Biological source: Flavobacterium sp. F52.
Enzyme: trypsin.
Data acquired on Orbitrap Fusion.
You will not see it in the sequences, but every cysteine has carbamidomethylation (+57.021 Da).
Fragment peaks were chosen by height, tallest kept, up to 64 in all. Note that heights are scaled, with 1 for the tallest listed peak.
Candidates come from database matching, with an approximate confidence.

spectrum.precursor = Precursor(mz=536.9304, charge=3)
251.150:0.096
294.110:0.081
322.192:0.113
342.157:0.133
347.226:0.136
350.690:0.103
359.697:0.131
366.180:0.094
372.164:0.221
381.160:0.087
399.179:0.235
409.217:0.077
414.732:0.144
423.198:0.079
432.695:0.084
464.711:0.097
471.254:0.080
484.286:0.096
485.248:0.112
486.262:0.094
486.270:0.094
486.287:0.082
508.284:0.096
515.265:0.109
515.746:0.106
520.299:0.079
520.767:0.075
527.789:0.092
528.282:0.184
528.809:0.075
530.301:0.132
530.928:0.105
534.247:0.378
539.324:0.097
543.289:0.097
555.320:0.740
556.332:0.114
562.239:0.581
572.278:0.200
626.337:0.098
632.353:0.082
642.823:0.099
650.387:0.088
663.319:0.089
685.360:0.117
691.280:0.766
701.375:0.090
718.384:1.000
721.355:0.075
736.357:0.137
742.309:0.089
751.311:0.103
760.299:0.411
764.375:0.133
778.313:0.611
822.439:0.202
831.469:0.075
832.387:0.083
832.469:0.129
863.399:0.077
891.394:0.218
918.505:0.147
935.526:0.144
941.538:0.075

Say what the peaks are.
mz,ion
347.23,y3
484.29,y4
555.32,y5
718.38,y6
359.70,y6^2+
831.47,y7
918.51,y8
736.36,y13^2+
342.16,b3
399.18,b4
562.24,b5
691.28,b6
778.31,b7
891.39,b8
350.69,y6-18^2+
515.27,y9-18^2+
381.16,b4-18
760.30,b7-18
534.25,a5
863.40,a8
530.93,p-18^3+
251.15,internal HL
372.16,internal YAH
409.22,internal AHLS
485.25,internal LYAH

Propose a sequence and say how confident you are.
HGFGYESLYAHLSK
Confidence in the match: 0.99
Could also be: none

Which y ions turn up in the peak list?
y3, y4, y5, y6, y7, y8 and y13.